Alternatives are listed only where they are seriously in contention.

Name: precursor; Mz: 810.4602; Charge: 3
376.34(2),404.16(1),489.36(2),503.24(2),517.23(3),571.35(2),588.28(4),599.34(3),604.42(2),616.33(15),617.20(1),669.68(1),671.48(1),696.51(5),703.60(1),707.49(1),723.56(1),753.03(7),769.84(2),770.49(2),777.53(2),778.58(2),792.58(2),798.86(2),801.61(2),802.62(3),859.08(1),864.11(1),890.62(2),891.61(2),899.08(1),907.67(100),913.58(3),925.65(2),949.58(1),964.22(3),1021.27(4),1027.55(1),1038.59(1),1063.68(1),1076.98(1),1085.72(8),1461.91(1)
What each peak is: 376.34: y1 +K(tmt), 489.36: y2 +I, 696.51: y8^2, 753.03: y9^2 +L, 802.62: y10^2 +V, 907.67: y12^2 +PI, 964.22: y13^2 +I, 1021.27: y14^2 +N, 1085.72: y15^2 +E, 616.33: b5, 1038.59: b9, 913.58: b14^2, 588.28: a5, 617.20: b5 13C
Likeliest peptide: VC(cam)ENIPIVLC(cam)GNK(tmt)VDIK(tmt)
Reliability: 0.99
Chemical formula: C101[13C]8H187N25[15N]2O30S2
Calculated mass: 2428.3588 Da
Explained intensity: 77%
Backbone bonds with an ion: 10 of 16
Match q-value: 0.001
Species: Homo sapiens
Neutral mass: 2428.359 Da

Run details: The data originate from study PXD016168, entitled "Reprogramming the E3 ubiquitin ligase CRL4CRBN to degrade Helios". Material from Homo sapiens was analysed. Recorded for this sample: run type: fraction series; strain: Jurkat; material: cells; health: T-cell acute lymphoblastic leukemia cell line; time: 4 hours; tmt channels: vehicle (DMSO) x3, ALV1 1 µM, ALV2 1 µM; fraction: 19. The protein sample was treated with trypsin for digestion. Instrument: Orbitrap Fusion Lumos; fragmentation: CID. Fragment m/z values are accurate only to about 0.5.